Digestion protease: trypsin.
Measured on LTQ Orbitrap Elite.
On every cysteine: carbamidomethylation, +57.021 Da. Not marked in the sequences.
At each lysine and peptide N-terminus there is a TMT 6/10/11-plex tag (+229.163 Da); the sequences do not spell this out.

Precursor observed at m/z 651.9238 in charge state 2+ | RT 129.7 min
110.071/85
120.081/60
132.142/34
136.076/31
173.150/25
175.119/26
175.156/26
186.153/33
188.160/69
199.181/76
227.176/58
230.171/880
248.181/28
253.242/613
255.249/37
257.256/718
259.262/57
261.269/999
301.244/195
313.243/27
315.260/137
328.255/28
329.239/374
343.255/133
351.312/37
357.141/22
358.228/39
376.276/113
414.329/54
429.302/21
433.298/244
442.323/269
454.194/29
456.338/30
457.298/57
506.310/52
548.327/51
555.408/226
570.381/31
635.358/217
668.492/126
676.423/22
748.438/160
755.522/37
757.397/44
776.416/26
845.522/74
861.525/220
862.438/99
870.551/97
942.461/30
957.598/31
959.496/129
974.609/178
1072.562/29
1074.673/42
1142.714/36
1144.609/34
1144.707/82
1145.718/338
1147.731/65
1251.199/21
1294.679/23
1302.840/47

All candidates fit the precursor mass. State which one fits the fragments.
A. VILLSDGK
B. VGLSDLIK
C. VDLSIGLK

Candidate A: VILLSDGK. The b and y ion matches total 13 for A, 3 for B and 3 for C.

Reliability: confident, 99%
Fragment matches: cleaved tag = 230.171 | a1 = 301.244 | b1 = 329.239 | y1 = 376.276 | a2 = 414.329 | y2 = 433.298 | b2 = 442.323 | y3 = 548.327 | b3 = 555.408 | y4 = 635.358 | b4 = 668.492 | y5 = 748.438 | b5 = 755.522 | y6 = 861.525 | b6 = 870.551 | y7 = 974.609 | parent = 1302.840